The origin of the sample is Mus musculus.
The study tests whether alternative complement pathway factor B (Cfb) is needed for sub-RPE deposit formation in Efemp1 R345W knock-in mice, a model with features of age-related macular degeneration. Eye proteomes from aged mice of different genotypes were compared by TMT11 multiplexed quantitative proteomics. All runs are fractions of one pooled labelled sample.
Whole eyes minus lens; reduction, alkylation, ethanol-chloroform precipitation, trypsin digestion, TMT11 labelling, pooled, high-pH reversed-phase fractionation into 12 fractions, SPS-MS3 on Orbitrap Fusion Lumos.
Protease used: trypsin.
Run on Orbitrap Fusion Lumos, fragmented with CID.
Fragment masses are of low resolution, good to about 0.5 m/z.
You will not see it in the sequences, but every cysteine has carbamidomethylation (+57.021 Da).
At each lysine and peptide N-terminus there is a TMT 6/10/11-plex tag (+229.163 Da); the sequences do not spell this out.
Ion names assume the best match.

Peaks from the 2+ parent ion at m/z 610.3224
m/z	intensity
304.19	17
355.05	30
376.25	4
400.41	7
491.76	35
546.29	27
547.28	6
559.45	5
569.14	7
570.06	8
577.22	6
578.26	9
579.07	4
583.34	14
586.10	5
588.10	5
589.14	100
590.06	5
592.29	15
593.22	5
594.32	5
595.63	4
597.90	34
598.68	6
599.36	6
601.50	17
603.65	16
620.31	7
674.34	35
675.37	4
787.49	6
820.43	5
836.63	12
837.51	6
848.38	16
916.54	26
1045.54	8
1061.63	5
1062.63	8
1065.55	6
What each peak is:
674.34 b4
546.29 y4
916.54 b6
601.50 p-H2O^2+
304.19 y2
1045.54 b7
787.49 b5
547.28 y4 13C
559.45 b3
675.37 b4 13C
Ranked matches:
* SIEDIEER, 90%
* TIDDLEER, 5%
Another sequence also explains some of the peaks.
Calculated mass: 1218.6295 Da | Mass error: +0.6 ppm | Share of listed intensity explained: 28% | Bonds covered: 5 of 7 | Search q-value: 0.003 | Protein match: Nesprin-1 (Syne1, Q6ZWR6) | Position in protein: 1991-1998 | Organism: Mus musculus | Precursor neutral mass: 1218.630 Da | Order not fixed by the main ion series: S1-E3